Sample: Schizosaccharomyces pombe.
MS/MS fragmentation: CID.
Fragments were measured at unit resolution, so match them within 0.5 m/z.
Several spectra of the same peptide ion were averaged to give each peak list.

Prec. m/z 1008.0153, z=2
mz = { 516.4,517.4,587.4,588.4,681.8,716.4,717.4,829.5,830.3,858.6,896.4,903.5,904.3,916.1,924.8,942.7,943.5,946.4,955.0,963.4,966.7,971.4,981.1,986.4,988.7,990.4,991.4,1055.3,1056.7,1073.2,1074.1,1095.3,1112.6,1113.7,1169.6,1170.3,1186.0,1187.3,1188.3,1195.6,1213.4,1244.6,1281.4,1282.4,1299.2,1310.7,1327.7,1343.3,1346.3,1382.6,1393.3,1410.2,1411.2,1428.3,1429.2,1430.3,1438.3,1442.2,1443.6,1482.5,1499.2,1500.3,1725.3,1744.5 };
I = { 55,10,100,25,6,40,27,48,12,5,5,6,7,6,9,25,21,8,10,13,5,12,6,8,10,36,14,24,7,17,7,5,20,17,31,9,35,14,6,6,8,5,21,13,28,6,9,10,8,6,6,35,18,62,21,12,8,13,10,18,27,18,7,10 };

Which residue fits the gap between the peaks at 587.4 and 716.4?
Peak-to-peak difference 129.0; matches glutamate (E), residue mass 129.0.

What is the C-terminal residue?
R = arginine.

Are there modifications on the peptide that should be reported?
No, none to report.

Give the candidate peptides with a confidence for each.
{"LADSWDNTGLLLEAPFPR": "99%"}

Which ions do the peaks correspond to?
mz,ion
516.4,y(4)
517.4,y(4) M+1
587.4,y(5)
588.4,y(5) M+1
716.4,y(6)
829.5,y(7)
858.6,y(15)^2+
903.5,b(8)
916.1,y(16)^2+
942.7,y(8)
1112.6,y(10)
1113.7,y(10) M+1
1169.6,b(11)-NH3
1195.6,y(11)-H2O
1310.7,y(12)-NH3
1327.7,y(12)

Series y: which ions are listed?
y4, y5, y6, y7, y8, y10, y12, y15 and y16.

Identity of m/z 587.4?
The peak at m/z 587.4 comes from y(5), that is, the last 5 residues (APFPR), charge 1+.

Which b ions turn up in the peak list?
b8.